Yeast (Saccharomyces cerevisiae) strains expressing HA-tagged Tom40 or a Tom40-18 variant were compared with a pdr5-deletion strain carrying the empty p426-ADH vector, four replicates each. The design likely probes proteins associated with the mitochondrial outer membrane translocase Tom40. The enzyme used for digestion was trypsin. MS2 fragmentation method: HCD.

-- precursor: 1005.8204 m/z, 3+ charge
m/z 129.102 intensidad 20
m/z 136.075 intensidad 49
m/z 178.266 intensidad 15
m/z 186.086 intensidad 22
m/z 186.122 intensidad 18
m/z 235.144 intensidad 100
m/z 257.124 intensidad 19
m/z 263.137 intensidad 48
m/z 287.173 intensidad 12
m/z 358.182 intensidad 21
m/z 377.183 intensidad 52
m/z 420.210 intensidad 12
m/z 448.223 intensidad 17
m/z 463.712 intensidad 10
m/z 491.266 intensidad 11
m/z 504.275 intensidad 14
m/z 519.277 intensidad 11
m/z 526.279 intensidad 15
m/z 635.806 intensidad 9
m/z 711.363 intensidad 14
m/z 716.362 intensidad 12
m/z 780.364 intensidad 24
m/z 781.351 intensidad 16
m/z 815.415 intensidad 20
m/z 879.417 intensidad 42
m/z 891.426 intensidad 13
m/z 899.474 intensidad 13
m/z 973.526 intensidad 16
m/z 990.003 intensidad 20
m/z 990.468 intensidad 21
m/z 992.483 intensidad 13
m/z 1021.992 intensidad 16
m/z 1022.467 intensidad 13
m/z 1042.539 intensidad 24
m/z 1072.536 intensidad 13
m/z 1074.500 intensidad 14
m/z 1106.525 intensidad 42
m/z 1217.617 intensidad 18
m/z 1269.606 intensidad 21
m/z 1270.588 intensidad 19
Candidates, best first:
1. YVNAATGKPAPM(+15.99)ISDDVYNIVM(+15.99)ENKDK, fairly high, 90%
Mods: oxidation on M12 and oxidation on M22
Molecular formula: C130H207N33O45S2
Calculated mass: 3014.4365 Da
Share of listed intensity explained: 61%
Backbone bonds with an ion: 9 of 26
Order not shown by the fragments: Y1-V2, A5-A10, P11-M12, I13-V17, Y18-I20, M22-E23, N24-K27
Annotated peaks: 129.102: y1-H2O, 136.075: imm. Y, 186.086: internal-NA, 235.144: a2, 257.124: internal-NAA, 263.137: b2, 287.173: internal-TGK, 358.182: internal-PM(+15.99)I, 377.183: b3, 448.223: b4, 504.275: y4, 716.362: y6-CH4SO, 780.364: y6, 879.417: y7, 891.426: y15-NH3(2+), 973.526: b10, 1021.992: y17(2+), 1217.617: b12, 1269.606: y10